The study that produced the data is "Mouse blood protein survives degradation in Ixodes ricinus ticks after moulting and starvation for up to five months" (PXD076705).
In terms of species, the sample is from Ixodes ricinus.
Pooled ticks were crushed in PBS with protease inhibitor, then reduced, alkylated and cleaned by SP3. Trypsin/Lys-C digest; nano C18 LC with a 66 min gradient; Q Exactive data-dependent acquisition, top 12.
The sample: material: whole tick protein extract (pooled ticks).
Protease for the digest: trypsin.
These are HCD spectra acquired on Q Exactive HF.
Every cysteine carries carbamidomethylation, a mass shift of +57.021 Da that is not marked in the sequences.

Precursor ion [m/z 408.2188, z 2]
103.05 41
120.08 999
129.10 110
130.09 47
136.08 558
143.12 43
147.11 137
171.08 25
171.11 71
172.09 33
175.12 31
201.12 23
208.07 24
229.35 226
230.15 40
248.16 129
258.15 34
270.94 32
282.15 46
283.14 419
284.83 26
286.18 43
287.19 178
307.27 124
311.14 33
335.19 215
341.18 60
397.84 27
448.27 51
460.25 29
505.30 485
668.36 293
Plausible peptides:
  FYGLSTK (very strong)
Modifications: none | Monoisotopic mass: 814.4225 Da | Precursor mass error: +0.7 ppm | Intensity explained: 80% | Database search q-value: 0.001 | Measured neutral mass: 814.423 Da | Order not shown by the fragments: none
Matched peaks: 120.08 -> immonium F; 129.10 -> y1-H2O; 130.09 -> y1-NH3; 136.08 -> immonium Y; 143.12 -> internal GL-CO; 147.11 -> y1; 171.11 -> internal GL; 201.12 -> internal LS; 230.15 -> y2-H2O; 248.16 -> y2; 258.15 -> internal GLS; 283.14 -> a2; 311.14 -> b2; 335.19 -> y3; 448.27 -> y4; 505.30 -> y5; 668.36 -> y6